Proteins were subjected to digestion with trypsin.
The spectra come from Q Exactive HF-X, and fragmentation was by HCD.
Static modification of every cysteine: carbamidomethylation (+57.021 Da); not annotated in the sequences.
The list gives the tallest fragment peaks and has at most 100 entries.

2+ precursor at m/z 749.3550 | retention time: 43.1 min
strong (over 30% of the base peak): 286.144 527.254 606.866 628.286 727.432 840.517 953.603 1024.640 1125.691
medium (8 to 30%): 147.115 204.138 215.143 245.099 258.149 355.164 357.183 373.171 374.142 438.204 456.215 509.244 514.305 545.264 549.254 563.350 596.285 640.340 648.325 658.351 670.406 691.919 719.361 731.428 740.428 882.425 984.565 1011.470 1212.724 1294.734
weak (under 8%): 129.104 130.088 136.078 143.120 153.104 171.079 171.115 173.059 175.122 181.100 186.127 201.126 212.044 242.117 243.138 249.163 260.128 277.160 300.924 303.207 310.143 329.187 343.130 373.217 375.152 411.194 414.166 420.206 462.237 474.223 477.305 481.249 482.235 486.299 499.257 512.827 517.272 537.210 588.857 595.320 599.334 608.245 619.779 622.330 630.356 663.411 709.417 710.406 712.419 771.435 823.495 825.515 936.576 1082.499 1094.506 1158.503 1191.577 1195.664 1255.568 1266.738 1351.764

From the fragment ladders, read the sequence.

Precursor record: m/z 749.3550 | charge 2+ | neutral mass 1496.695 Da.

y series, read from the C-terminus, beginning at water plus a proton (19.018):
y1 175.122: +156.104 = R
y3 420.206: +245.084 = possibly M + N
y4 549.254: +129.048 = E
y5 648.325: +99.071 = V
y6 719.361: +71.036 = A
y7 882.425: +163.064 = Y
y8 1011.470: +129.045 = E
y9 1158.503: +147.033 = M(+15.99)
y10 1255.568: +97.065 = P
Interval from the last y ion to the full peptide (MH+): 242.13 = possibly E + L/I, or K + N

Partial sequence: {242.13}PM[Oxidation]EYAVE{245.084}R.

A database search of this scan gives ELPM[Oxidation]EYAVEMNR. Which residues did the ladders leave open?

EL accounts for the 242.13 gap (calc. 242.127).
MN accounts for the 245.084 gap (calc. 245.083).
The peptide's calculated mass is 1496.664 Da.

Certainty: 0.90
Fragment ions: 136.078 (Y immonium) | 175.122 (y1) | 215.143 (a2) | 243.138 (b2) | 420.206 (y3) | 549.254 (y4) | 596.285 (y10-CH4SO 2+) | 619.779 (y10-NH3 2+) | 628.286 (y10 2+) | 648.325 (y5) | 719.361 (y6) | 882.425 (y7) | 1011.470 (y8) | 1094.506 (y9-CH4SO) | 1158.503 (y9) | 1255.568 (y10)
Likely interfering peptide: DGLSTAIIGRPNVGK, 2+, precursor 749.43. Ions: 147.115 (y1) | 173.059 (b2) | 204.138 (y2) | 286.144 (b3) | 303.207 (y3) | 474.223 (b5) | 514.305 (y5) | 545.264 (b6) | 658.351 (b7) | 670.406 (y6) | 727.432 (y7) | 771.435 (b8) | 840.517 (y8) | 953.603 (y9) | 984.565 (b10) | 1024.640 (y10) | 1125.691 (y11) | 1195.664 (b12) | 1212.724 (y12) | 1294.734 (b13)